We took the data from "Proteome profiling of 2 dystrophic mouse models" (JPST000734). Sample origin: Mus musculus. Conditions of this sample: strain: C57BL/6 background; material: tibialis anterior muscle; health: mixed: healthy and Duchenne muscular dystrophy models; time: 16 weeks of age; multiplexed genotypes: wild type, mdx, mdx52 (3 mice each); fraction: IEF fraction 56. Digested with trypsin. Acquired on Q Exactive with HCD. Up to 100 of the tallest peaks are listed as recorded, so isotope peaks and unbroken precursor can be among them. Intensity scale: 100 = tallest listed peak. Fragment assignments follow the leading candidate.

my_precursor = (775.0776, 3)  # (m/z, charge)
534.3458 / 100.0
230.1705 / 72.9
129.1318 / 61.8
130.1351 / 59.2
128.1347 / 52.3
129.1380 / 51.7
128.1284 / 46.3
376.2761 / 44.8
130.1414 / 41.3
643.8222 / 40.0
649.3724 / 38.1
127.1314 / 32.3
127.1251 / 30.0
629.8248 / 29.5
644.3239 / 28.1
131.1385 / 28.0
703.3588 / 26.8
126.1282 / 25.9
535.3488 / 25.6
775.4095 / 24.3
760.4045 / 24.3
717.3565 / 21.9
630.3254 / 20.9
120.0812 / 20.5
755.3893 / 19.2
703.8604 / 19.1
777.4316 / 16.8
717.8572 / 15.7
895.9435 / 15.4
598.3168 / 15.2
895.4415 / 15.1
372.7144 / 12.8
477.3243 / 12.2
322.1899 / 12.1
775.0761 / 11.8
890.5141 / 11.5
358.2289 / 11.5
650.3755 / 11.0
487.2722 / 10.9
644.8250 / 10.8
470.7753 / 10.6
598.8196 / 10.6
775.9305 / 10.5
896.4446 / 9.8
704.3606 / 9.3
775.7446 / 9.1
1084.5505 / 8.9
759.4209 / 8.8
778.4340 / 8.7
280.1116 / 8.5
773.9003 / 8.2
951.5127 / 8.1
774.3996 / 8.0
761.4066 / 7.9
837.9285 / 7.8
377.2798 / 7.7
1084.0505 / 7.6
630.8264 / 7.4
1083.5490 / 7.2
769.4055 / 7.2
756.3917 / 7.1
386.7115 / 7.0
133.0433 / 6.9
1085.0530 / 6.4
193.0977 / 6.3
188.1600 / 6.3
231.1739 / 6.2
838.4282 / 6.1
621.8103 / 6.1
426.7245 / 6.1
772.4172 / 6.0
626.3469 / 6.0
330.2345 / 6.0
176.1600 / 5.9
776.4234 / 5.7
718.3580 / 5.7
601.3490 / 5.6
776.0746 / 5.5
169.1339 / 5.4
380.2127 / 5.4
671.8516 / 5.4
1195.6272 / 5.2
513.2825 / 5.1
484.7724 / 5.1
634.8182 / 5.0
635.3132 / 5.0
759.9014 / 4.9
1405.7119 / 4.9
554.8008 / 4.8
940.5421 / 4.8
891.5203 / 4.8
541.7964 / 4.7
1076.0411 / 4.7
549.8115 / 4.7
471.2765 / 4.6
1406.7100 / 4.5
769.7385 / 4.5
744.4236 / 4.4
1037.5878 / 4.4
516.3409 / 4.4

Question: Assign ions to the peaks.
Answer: y1 at 376.2761, y2 at 477.3243, y3 at 534.3458, y4 at 649.3724, y5 at 777.4316, y6 at 890.5141, y7 at 1037.5878, b1 at 358.2289, b2 at 487.2722, b3 2+ at 322.1899, b4 at 772.4172, b4 2+ at 386.7115, b6 2+ at 484.7724, b7 2+ at 513.2825, b9 2+ at 643.8222, b10 2+ at 717.3565, b12 2+ at 837.9285, b13 2+ at 895.4415, y5-H2O at 759.4209, y5-NH3 at 760.4045, y5-H2O 2+ at 380.2127, b3-NH3 at 626.3469, b4-NH3 at 755.3893, b5-NH3 2+ at 426.7245, b6-NH3 at 951.5127, b8-H2O 2+ at 554.8008, b9-H2O 2+ at 634.8182, b9-NH3 2+ at 635.3132, a1 at 330.2345, a4 at 744.4236, parent-NH3 3+ at 769.4055, parent 3+ at 775.0761, immonium F at 120.0812, immonium C(cam) at 133.0433, intact tag at 230.1705, reporter ion at 126.1282, reporter ion at 127.1251, reporter ion at 127.1314, reporter ion at 128.1284, reporter ion at 128.1347, reporter ion at 129.1318, reporter ion at 129.1380, reporter ion at 130.1351, reporter ion at 130.1414, reporter ion at 131.1385, intact tag isotope at 231.1739, y1 isotope at 377.2798, y3 isotope at 535.3488, b9 2+ isotope at 644.3239, b9 2+ 2nd isotope at 644.8250, y4 isotope at 650.3755, b10 2+ isotope at 717.8572, b10 2+ 2nd isotope at 718.3580, b4-NH3 isotope at 756.3917, y5-NH3 isotope at 761.4066, parent-NH3 3+ isotope at 769.7385, parent 3+ isotope at 775.4095, parent 3+ 2nd isotope at 775.7446, parent 3+ 3rd isotope at 776.0746, y5 isotope at 778.4340, b12 2+ isotope at 838.4282, y6 isotope at 891.5203, b13 2+ isotope at 895.9435, b13 2+ 2nd isotope at 896.4446

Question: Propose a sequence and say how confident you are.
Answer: (tmt)-QEREPVGTC(cam)FLQDGTK(tmt)
Est. probability: 99%

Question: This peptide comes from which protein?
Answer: Integrin alpha-V (Itgav, P43406), residues 150 to 165.